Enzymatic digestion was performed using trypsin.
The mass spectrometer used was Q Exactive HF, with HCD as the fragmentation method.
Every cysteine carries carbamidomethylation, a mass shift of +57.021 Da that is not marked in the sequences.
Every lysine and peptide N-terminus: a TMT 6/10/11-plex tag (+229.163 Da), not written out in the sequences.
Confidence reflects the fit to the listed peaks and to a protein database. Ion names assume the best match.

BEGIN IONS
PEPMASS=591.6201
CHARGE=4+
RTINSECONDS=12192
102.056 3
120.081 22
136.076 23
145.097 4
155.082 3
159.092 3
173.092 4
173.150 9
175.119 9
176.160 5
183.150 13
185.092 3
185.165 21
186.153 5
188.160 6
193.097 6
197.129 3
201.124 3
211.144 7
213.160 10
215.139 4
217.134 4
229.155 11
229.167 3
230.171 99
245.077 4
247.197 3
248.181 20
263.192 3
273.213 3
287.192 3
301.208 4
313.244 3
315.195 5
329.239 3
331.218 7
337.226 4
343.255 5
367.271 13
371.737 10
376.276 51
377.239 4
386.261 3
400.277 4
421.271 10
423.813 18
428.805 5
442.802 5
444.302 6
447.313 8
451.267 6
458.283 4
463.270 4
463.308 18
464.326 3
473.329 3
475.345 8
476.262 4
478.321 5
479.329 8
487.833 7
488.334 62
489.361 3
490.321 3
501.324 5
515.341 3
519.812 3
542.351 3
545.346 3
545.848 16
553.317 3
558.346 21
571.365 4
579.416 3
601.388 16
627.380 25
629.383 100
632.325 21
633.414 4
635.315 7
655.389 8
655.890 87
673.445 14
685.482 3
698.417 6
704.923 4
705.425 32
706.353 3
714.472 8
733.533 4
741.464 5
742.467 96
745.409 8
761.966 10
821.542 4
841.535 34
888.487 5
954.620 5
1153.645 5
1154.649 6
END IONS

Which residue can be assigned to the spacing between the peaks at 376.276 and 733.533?
The separation is 357.257, consistent with lysine (K) with a TMT 6/10/11-plex tag at residue mass 357.258.

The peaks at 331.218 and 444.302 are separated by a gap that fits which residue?
The residue matching the gap of 113.084 is leucine or isoleucine (L/I), residue mass 113.084.

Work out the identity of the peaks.
376.276 [y1 +K], 733.533 [y2 +K], 367.271 [y2 2+], 423.813 [y3 2+ +I], 488.334 [y4 2+ +E], 545.848 [y5 2+ +D], 627.380 [y6 2+ +Y], 655.890 [y7 2+ +G], 705.425 [y8 2+ +V], 761.966 [y9 2+ +L], 331.218 [b1 +T], 444.302 [b2 +L], 501.324 [b3 +G], 558.346 [b4 +G], 629.383 [b5 +A], 742.467 [b6 +L], 841.535 [b7 +V], 954.620 [b8 +L], 479.329 [y4-H2O 2+], 473.329 [a3], 601.388 [a5], 714.472 [a6], 185.165 [int LV-CO], 213.160 [int LV], 245.077 [int DE], 102.056 [immonium E], 136.076 [immonium Y], 230.171 [intact tag]

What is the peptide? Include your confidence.
TLGGALVLVGYDEIKK
Certainty: 0.99